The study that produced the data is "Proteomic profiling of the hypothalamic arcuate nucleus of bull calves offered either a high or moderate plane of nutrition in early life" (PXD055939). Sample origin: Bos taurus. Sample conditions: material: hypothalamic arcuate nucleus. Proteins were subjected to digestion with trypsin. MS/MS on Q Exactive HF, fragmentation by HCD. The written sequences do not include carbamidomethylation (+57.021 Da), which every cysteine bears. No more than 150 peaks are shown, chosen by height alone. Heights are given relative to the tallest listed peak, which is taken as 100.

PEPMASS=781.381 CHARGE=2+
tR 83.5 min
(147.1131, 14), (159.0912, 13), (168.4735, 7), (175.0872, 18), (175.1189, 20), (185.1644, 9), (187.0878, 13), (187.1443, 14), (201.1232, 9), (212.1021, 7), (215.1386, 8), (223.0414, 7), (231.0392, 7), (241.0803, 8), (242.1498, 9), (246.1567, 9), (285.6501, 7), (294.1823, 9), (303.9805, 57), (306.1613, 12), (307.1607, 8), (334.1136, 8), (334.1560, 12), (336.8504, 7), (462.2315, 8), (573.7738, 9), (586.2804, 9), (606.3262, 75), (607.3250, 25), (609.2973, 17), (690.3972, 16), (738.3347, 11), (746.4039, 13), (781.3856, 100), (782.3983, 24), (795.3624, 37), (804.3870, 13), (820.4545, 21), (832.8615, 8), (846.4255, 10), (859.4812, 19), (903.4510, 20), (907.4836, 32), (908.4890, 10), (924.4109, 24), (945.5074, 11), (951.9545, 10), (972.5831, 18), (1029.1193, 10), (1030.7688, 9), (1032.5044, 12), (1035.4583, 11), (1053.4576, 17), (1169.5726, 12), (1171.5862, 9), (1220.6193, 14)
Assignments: y1+ (147.1131), y2+ (294.1823), y6+ (606.3262), y8+ (820.4545), y9+ (907.4836), y11+ (1169.5726), b10-H2O+ (1035.4583), prec++ (781.3856), y6+ 13C (607.3250), y9+ 13C (908.4890)
Likeliest peptide: GSFTDFSTIPSGAFK 45%; alternatively GSFTDFSTLPSGAFK 45%
The I/L forms fit the peaks equally well.